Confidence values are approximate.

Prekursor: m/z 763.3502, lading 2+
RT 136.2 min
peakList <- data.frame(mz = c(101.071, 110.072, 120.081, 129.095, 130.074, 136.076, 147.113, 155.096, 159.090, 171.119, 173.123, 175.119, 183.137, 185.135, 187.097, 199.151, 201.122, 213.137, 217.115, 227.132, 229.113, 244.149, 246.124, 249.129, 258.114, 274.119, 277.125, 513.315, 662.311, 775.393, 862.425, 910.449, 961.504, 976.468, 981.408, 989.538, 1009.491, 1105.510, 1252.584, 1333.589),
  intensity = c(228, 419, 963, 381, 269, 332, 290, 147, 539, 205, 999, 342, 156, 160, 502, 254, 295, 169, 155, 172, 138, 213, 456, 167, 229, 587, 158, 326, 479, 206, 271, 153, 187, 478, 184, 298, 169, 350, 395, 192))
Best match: SWFENSIC[+45.9877]PIQR
Certainty: 99%
Other candidates: none found
PTMs: methylthio (MMTS) blocking on C8
Mass error: +0.3 ppm
Matched intensity: 47%
Backbone bonds with an ion: 8 of 11
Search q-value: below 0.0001
From protein: Chromosome 17 open reading frame 75 (C17orf75, A0A8V1AMY3)
Residues: 203-214
Organism: Gallus gallus
Measured neutral mass: 1524.686 Da
Order not shown by the fragments: S1-W2, P9-Q11
Fragment matches:
101.071  Q immonium
120.081  F immonium
159.090  W immonium
175.119  y1
201.122  int(SI)
246.124  a2
274.119  b2
513.315  y4
662.311  y5
775.393  y6
862.425  y7
976.468  y8
1105.510  y9
1252.584  y10

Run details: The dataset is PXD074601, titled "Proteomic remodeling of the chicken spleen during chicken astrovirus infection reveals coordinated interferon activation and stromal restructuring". The sample under study is from Gallus gallus. Experimental condition: strain: specific-pathogen-free White Leghorn; material: spleen; time: 4 days post-infection. The protein sample was treated with trypsin for digestion. Data were collected on Q Exactive.